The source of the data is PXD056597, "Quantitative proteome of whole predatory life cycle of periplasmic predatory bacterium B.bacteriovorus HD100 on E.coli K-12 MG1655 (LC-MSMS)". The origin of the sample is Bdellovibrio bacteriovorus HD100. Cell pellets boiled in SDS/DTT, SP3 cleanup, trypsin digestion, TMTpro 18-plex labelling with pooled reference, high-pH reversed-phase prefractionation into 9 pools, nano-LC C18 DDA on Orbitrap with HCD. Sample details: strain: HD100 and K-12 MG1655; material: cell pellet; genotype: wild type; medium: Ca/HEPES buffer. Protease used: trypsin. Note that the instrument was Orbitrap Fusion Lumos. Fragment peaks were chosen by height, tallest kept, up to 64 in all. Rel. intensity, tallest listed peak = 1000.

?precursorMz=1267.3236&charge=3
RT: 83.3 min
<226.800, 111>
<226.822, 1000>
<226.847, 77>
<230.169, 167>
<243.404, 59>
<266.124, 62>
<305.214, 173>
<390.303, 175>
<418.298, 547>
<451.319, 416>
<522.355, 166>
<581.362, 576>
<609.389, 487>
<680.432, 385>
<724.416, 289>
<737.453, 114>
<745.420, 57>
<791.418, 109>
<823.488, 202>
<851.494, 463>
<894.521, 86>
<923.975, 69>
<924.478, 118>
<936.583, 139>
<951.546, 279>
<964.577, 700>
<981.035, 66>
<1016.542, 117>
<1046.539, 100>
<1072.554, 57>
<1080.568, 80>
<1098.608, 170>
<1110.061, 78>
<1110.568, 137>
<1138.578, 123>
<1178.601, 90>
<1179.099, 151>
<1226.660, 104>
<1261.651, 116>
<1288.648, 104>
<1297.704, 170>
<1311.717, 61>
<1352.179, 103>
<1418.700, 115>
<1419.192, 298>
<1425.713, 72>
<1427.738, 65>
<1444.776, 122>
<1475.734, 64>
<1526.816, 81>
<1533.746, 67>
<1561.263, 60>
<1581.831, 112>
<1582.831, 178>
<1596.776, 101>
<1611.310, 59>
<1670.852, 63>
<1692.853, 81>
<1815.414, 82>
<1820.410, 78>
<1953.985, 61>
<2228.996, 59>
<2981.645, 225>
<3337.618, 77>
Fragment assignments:
y(1): 451.32
y(2): 522.36
y(3): 609.39
y(4): 724.42
y(5): 823.49
y(6): 894.52
y(7): 951.55
y(8): 1098.61
y(9): 1226.66
y(10): 1297.70
y(11): 1444.78
y(12): 1581.83
y(12)^2: 791.42
y(14)^2: 923.98
y(17)^2: 1080.57
y(21)^2: 1288.65
y(23)^2: 1418.70
b(1): 418.30
b(2): 581.36
b(3): 680.43
b(4): 737.45
b(5): 851.49
b(6): 964.58
b(9): 1311.72
b(15): 1953.99
b(17)^2: 1110.06
b(18)^2: 1178.60
y(11)-17: 1427.74
y(13)-17: 1692.85
a(1): 390.30
a(6): 936.58
precursor-17^3: 1261.65
internal-HQ: 266.12
cleaved tag: 305.21
y(14)^2 isotope: 924.48
b(17)^2 isotope: 1110.57
b(18)^2 isotope: 1179.10
y(23)^2 isotope: 1419.19
y(12) isotope: 1582.83
Putative IDs:
1. (tmtpro)-LYVGNLPYSVDDEALHQHFAQFGAVDSAK(tmtpro) (near certain, 99%)
Monoisotopic mass: 3798.9503 Da; Explained intensity: 72%; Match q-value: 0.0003; Observed mass: 3798.949 Da; Order taken from the database: P7-Y8, V10-D12, E13-L15, H16-Q17